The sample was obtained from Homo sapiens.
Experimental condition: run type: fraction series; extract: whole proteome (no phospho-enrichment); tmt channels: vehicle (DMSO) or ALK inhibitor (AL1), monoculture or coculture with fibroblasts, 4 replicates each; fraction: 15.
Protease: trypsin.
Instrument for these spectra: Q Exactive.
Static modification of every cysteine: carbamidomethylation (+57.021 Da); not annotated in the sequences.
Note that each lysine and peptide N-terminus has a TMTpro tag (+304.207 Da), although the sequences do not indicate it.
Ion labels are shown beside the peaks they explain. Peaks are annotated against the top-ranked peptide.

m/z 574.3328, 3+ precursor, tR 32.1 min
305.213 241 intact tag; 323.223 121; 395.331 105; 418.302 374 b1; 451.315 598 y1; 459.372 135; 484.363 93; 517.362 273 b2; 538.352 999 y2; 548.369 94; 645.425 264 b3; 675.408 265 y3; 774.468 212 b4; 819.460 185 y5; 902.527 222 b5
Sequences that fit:
  LVQEQGSHSK, probability 99%
Elemental formula: C62[13C]14H127N17[15N]4O23
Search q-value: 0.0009
Source protein: Myosin-10 (MYH10, P35580)
Neutral mass: 1719.977 Da